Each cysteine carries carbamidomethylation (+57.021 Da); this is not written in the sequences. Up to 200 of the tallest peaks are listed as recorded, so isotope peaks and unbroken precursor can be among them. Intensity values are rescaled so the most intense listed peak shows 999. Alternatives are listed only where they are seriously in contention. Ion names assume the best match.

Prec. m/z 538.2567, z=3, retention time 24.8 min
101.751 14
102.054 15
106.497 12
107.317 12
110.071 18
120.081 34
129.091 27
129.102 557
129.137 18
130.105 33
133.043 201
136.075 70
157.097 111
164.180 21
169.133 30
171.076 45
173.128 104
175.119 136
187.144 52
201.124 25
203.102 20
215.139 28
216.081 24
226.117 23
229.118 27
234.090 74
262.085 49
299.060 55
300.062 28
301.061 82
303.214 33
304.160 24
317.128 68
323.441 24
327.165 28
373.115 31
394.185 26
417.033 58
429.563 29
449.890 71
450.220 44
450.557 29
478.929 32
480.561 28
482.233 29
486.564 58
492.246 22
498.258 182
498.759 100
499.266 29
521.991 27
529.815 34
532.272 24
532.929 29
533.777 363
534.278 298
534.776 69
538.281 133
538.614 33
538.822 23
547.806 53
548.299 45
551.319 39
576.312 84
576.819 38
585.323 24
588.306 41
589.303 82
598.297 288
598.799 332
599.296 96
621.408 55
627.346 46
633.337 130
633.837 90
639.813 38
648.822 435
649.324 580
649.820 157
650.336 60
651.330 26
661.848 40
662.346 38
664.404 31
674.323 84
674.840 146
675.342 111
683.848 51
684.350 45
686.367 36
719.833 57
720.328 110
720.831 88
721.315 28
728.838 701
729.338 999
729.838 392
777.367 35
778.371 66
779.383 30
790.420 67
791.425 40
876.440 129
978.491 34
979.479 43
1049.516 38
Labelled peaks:
175.119 y1 +R
304.160 y2 +E
498.258 y8^2
533.777 y9^2 +A
598.297 y10^2 +E
648.822 y11^2 +T
728.838 y12^2 +C
778.371 y13^2 +V
157.097 b2 +GV
317.128 b3 +C
719.833 b13^2
790.420 y6-NH3
978.491 y8-NH3
1049.516 y9-NH3
639.813 y11-H2O^2
720.328 y12-NH3^2
129.102 a2
234.090 CT-CO internal
262.085 CT internal
102.054 E immonium
133.043 C(cam) immonium
136.075 Y immonium
130.105 a2 iso1
498.759 y8^2 iso1
534.278 y9^2 iso1
534.776 y9^2 iso2
598.799 y10^2 iso1
599.296 y10^2 iso2
649.324 y11^2 iso1
720.831 y12-NH3^2 iso1
729.338 y12^2 iso1
729.838 y12^2 iso2
791.425 y6-NH3 iso1
Candidates:
#1 GVCTEAGMYALRER [high, 99%]
PTMs: only the fixed ones; Molecular formula: C66H109N21O22S2; Share of listed intensity explained: 66%; Bonds covered: 8 of 13; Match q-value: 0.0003; Protein: 26S proteasome regulatory subunit 8 (PSMC5, P62195); Species: Homo sapiens; Measured neutral mass: 1611.748 Da; Order not shown by the fragments: G7-R12

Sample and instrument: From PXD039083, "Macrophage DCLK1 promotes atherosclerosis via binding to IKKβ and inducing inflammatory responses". The analysed material came from Homo sapiens. Enzyme used for proteolysis: trypsin. Instrument: Q Exactive Plus; fragmentation: HCD.